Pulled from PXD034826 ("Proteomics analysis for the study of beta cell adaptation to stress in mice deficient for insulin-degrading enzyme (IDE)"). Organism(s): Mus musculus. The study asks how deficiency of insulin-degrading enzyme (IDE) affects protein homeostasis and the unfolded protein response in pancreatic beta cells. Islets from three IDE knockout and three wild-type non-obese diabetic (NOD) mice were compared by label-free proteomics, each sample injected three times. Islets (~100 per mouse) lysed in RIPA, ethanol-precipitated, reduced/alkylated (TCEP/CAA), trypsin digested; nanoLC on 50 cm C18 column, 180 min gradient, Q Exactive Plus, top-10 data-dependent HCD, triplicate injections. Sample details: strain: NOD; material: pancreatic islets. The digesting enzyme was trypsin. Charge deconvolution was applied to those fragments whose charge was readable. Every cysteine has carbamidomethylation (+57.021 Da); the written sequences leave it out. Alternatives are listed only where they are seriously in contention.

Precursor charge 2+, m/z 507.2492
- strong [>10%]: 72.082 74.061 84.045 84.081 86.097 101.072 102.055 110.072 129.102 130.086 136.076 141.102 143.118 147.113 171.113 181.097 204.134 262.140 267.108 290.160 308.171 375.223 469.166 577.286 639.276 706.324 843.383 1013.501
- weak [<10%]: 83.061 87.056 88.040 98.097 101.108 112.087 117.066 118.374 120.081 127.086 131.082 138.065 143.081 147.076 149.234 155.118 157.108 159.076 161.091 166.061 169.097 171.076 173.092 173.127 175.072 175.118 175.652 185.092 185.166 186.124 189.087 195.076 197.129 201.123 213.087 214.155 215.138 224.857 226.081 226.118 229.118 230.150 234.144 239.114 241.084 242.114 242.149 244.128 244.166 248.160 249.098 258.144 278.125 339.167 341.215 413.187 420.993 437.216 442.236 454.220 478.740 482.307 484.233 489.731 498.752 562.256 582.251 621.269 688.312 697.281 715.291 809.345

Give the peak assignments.
147.113 y(1)+, 262.140 y(2)+, 375.223 y(3)+, 577.286 y(5)+, 706.324 y(6)+, 843.383 y(7)+, 478.740 y(8)++, 171.113 b(2)+, 308.171 b(3)+, 437.216 b(4)+, 639.276 b(6)+, 129.102 y(1)-H2O+, 130.086 y(1)-NH3+, 244.128 y(2)-H2O+, 688.312 y(6)-H2O+, 413.187 y(7)-H2O++, 290.160 b(3)-H2O+, 621.269 b(6)-H2O+, 143.118 a(2)+, 201.123 internal DL-CO, 229.118 internal DL, 239.114 internal HE-CO, 249.098 internal HE-H2O, 267.108 internal HE, 469.166 internal HESD, 84.045 immonium E-H2O, 84.081 immonium K-NH3, 86.097 immonium L/I, 88.040 immonium D, 101.108 immonium K, 102.055 immonium E, 110.072 immonium H

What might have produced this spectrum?
GLHESDLDK
How sure: 99%

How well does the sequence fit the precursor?
Error in ppm: +1.3 (calculated m/z 507.2485).

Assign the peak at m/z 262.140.
Ion y(2)+ is the peak at m/z 262.140: the last 2 residues (DK), charge 1+.